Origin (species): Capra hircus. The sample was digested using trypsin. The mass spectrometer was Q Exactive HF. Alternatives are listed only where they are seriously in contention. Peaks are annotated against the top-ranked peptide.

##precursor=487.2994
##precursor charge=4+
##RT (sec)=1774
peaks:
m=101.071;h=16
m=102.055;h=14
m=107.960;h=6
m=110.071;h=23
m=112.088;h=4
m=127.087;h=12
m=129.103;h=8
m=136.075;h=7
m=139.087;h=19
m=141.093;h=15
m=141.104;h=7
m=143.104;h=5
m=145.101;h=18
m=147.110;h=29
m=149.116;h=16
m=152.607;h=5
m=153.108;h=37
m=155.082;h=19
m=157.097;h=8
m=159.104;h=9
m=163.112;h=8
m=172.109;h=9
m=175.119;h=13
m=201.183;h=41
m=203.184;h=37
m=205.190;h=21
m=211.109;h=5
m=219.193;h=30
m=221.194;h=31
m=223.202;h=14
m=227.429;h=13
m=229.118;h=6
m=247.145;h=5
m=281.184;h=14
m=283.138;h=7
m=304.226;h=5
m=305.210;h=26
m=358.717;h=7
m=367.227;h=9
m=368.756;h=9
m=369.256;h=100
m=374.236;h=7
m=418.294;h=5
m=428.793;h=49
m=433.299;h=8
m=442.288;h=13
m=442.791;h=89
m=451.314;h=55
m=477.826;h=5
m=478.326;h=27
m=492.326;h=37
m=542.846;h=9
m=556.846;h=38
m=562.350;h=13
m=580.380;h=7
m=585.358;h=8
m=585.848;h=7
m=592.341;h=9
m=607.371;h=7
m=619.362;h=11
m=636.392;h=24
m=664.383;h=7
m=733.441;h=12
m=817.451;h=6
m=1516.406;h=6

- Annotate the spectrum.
  y_1 +K(itraq8) = 451.314, y_3 +GQ = 636.392, y_4 +P = 733.441, y_4++ = 367.227, b_1++ +(itraq8)-K(itraq8) = 369.256, b_2++ +F = 442.791, b_3++ +V = 492.326, b_4++ +E = 556.846, b_5++ +T = 607.371, y_2-NH3 = 562.350, y_3-NH3 = 619.362, y_4-NH3++ = 358.717, int(PGQ) = 283.138, Q immonium = 101.071, E immonium = 102.055, cleaved tag = 305.210

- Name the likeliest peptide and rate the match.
  1) (itraq8)-K(itraq8)FVETPGQK(itraq8) (prob. 0.99)

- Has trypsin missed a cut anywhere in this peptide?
  Yes: after K1 (1 in all).

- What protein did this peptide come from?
  La ribonucleoprotein (SSB, A0A452FPL3), residues 166 to 174.

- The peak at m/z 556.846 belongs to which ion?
  Assignment for m/z 556.846: b_4++, i.e. the first 4 residues (KFVE), charge 2+.

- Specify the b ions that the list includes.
  b1, b2, b3, b4 and b5.